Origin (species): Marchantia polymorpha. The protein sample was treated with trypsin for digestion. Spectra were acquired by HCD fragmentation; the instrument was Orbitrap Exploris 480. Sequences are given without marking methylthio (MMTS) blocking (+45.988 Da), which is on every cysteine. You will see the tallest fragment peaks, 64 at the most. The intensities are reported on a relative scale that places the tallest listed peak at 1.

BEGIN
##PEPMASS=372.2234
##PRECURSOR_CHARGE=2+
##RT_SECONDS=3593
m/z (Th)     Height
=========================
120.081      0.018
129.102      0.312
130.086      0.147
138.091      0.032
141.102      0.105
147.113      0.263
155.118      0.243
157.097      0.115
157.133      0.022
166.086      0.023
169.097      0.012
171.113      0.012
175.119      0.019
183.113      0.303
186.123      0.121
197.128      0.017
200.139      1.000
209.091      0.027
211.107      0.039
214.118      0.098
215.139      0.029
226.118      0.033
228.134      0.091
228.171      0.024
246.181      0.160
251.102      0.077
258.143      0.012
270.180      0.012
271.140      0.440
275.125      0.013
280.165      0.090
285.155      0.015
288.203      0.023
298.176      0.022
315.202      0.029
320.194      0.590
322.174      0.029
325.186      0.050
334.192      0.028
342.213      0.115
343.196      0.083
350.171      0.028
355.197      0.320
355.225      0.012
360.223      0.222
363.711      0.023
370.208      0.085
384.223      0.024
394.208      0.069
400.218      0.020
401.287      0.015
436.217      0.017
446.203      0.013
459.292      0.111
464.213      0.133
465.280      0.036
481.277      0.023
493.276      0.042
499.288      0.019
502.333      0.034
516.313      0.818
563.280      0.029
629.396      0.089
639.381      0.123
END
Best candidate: NLGVNVK [0.99]
Modifications: none | Elemental formula: C32H58N10O10 | Theoretical neutral mass: 742.4337 Da | Explained intensity: 62% | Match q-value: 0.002 | Neutral mass: 742.432 Da | Termini: one end was not made by the enzyme
Marked peaks:
y(1)-H2O 129.102
y(1)-NH3 130.086
y(1) 147.113
GV internal 157.097
LG internal 171.113
VN-CO internal 186.123
a(2) 200.139
b(2)-NH3 211.107
VN internal 214.118
b(2) 228.134
y(2)-H2O 228.171
y(2) 246.181
LGV internal 270.180
GVN internal 271.140
b(3) 285.155
y(6)^2 315.202
y(3)-H2O 342.213
y(3)-NH3 343.196
y(3) 360.223
precursor-NH3^2 363.711
GVNV internal 370.208
b(4) 384.223
y(4) 459.292
y(5)-NH3 499.288
y(5) 516.313
y(6) 629.396